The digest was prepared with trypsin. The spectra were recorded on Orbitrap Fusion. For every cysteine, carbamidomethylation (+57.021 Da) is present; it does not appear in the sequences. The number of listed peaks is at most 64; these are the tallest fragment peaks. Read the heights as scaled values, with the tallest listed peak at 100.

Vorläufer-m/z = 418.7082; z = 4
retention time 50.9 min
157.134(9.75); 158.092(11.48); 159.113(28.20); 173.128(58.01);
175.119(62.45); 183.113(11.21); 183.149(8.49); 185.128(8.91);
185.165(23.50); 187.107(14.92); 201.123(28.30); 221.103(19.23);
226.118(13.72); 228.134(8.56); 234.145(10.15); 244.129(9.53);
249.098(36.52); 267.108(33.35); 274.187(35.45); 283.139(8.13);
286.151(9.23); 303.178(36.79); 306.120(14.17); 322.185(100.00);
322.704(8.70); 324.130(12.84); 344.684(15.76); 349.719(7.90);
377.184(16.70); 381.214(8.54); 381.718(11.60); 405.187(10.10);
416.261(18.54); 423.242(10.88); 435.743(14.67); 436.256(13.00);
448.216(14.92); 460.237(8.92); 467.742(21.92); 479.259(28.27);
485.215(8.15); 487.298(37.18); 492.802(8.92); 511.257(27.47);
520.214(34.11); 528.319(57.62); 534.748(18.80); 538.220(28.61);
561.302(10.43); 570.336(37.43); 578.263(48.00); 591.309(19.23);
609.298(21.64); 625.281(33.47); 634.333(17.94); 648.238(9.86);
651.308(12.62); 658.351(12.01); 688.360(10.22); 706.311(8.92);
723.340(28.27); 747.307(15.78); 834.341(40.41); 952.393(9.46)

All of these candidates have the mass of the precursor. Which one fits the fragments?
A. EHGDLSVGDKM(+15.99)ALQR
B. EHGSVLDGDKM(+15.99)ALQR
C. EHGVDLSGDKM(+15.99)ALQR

EHGVDLSGDKM(+15.99)ALQR, option C. Looking at matched b and y ions, we get 9 for A, 9 for B and 12 for C.

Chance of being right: 99%
Peaks accounted for: {"158.092": "y1-NH3", "175.119": "y1", "249.098": "b2-H2O", "267.108": "b2", "286.151": "y2-NH3", "303.178": "y2", "306.120": "b3-H2O", "324.130": "b3", "349.719": "y6-CH4SO++", "381.718": "y6++", "405.187": "b4-H2O", "416.261": "y3", "435.743": "y8-CH4SO++", "467.742": "y8++", "479.259": "y9-CH4SO++", "487.298": "y4", "511.257": "y9++", "520.214": "b5-H2O", "538.220": "b5", "570.336": "y5-CH4SO", "634.333": "y5", "651.308": "b6"}